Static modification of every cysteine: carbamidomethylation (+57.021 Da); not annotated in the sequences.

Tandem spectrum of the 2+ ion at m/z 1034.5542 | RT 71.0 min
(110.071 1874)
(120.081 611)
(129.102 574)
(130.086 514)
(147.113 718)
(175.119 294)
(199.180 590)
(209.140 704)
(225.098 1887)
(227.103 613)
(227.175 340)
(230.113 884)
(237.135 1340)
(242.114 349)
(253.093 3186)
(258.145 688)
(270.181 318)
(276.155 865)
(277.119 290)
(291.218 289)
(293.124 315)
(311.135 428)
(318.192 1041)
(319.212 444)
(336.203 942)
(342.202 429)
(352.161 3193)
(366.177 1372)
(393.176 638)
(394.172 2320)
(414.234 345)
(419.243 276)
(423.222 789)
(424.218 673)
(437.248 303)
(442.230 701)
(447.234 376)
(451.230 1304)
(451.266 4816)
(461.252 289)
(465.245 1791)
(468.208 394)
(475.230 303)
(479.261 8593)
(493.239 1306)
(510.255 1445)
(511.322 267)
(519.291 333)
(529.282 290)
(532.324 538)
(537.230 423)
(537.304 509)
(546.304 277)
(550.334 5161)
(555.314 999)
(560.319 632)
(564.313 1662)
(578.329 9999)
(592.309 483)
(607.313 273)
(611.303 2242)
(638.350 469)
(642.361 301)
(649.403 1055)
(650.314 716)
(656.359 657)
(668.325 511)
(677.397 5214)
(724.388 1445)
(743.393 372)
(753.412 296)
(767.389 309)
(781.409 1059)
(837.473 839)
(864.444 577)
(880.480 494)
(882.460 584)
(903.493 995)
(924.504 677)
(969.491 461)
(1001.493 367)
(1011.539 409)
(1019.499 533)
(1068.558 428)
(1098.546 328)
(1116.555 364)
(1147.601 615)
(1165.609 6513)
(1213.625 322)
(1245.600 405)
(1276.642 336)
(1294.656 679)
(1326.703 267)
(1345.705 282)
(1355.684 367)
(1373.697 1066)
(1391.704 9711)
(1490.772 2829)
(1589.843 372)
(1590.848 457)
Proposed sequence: IIDHVVPEPGSSLLTSFEK (prob. 99%)
Elemental formula: C94H150N22O30; Backbone bonds with an ion: 17 of 18; Neutral mass: 2067.094 Da
Annotated peaks:
110.07	H immonium
120.08	F immonium
129.10	y1-H2O
130.09	y1-NH3
147.11	y1
199.18	a2
209.14	int(HV-CO)
225.10	int(DH-CO)
227.10	int(PE)
227.18	b2
237.14	int(HV)
242.11	int(PGS)
253.09	int(DH)
258.15	y2-H2O
276.16	y2
277.12	int(FE)
336.20	int(HVV)
342.20	b3
352.16	int(DHV)
366.18	int(IDH)
423.22	y3
442.23	int(PGSSL)
451.23	int(DHVV)
451.27	a4
461.25	b4-H2O
465.25	int(IDHV)
468.21	int(PEPGS)
479.26	b4
510.26	y4
529.28	b10(2+)
550.33	a5
555.31	int(PGSSLL)
560.32	b5-H2O
578.33	b5
607.31	b12-H2O(2+)
611.30	y5
649.40	a6
677.40	b6
724.39	y6
837.47	y7
903.49	b8
924.50	y8
969.49	y18-NH3(2+)
1011.54	y9
1068.56	y10
1147.60	y11-H2O
1165.61	y11
1213.63	b12-H2O
1276.64	y12-H2O
1294.66	y12
1326.70	b13-H2O
1373.70	y13-H2O
1391.70	y13
1490.77	y14
1589.84	y15
1590.85	y15 M+1

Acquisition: Organism: Homo sapiens. Conditions of this sample: clinical group: histologically normal; time: adult; material: frontal cortex; extract: basic reversed-phase peptide fractionation; method: basic reversed-phase fractionation, LTQ Orbitrap Elite; fraction: 21. Ion dissociation was performed by HCD.